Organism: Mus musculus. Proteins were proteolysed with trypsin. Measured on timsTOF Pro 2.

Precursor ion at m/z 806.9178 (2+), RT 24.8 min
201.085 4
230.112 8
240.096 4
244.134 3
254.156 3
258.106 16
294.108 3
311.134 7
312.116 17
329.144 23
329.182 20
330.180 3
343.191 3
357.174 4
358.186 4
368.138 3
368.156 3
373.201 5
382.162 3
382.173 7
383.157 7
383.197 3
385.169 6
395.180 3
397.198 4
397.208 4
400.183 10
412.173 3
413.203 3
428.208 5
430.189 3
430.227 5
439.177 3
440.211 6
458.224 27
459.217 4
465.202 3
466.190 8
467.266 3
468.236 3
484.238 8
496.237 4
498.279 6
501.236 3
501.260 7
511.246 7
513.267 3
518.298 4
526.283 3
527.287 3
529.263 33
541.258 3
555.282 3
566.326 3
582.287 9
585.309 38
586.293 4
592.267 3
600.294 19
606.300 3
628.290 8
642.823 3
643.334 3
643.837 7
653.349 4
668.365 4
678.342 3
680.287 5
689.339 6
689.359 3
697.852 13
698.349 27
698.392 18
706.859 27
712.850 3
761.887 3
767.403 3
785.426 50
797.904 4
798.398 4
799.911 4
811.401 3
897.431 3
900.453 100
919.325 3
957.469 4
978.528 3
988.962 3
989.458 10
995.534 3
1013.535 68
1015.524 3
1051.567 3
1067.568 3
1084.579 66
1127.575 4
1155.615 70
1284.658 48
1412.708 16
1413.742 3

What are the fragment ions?
- 201.09: int(EA)
- 230.11: int(QE-CO)
- 240.10: int(QE-H2O)
- 258.11: int(QE)
- 311.13: int(QEA-H2O)
- 329.14: int(QEA)
- 329.18: b3
- 357.17: int(VQE)
- 400.18: int(QEAA)
- 430.23: a4
- 440.21: b4-H2O
- 458.22: b4
- 498.28: y4
- 511.25: b5-H2O
- 529.26: b5
- 582.29: b6-H2O
- 585.31: y5
- 600.29: b6
- 642.82: y12++
- 697.85: y13-H2O++
- 698.35: y13-NH3++
- 698.39: y6
- 706.86: y13++
- 785.43: y7
- 797.90: parent-H2O++
- 798.40: parent-NH3++
- 897.43: b9-H2O
- 900.45: y8
- 995.53: y9-H2O
- 1013.54: y9
- 1084.58: y10
- 1155.62: y11
- 1284.66: y12
- 1412.71: y13

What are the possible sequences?
TVQEAALDSISSHVR
Posterior probability: 0.99

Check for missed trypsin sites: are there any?
No missed sites.